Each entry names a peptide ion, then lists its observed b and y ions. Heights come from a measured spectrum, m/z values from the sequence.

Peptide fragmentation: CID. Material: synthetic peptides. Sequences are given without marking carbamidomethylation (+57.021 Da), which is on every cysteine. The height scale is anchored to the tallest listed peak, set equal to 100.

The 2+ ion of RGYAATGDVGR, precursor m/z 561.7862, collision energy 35
175.119 7 y1
214.130 1 b2
232.140 1 y2
252.132 1 y5²⁺
260.137 1 b5²⁺
310.661 1 b6²⁺
331.209 73 y3
338.175 1 y7²⁺
339.172 1 b7²⁺
377.193 1 b3
396.685 1 b8²⁺
446.220 1 b9²⁺
446.236 1 y4
448.230 1 b4
455.225 1 y9²⁺
503.257 1 y5
519.267 3 b5
604.305 1 y6
620.315 1 b6
675.342 1 y7
677.337 1 b7
746.379 1 y8
792.363 100 b8
891.432 4 b9
909.442 2 y9
948.453 8 b10
966.464 9 y10

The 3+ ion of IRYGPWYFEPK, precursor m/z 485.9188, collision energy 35
147.113 1 y1
187.108 1 y3²⁺
217.132 1 b3²⁺
244.166 14 y2
260.642 5 y4²⁺
270.192 6 b2
294.169 11 b5²⁺
342.174 58 y5²⁺
373.208 48 y3
387.208 100 b6²⁺
433.256 2 b3
435.213 1 y6²⁺
468.740 52 b7²⁺
483.740 1 y7²⁺
490.277 3 b4
512.250 1 y8²⁺
520.277 90 y4
542.274 8 b8²⁺
587.330 2 b5
593.782 12 y9²⁺
606.795 11 b9²⁺
655.322 2 b10²⁺
671.833 2 y10²⁺
683.340 68 y5
773.409 29 b6
869.419 5 y6
936.473 4 b7
966.472 1 y7
1023.493 1 y8
1083.541 1 b8
1212.584 1 b9

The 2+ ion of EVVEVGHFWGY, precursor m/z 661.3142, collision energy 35
229.118 21 b2
239.103 55 y2
328.187 15 b3
375.693 1 b7²⁺
383.669 1 y6²⁺
425.182 14 y3
433.203 1 y7²⁺
449.227 1 b8²⁺
457.229 18 b4
497.725 11 y8²⁺
542.267 13 b9²⁺
547.259 43 y9²⁺
556.298 21 b5
570.777 36 b10²⁺
572.250 8 y4
596.793 1 y10²⁺
613.319 3 b6
709.309 6 y5
750.378 9 b7
766.331 100 y6
865.399 48 y7
897.446 21 b8
994.442 52 y8
1083.526 96 b9
1093.510 30 y9
1140.547 32 b10
1192.579 1 y10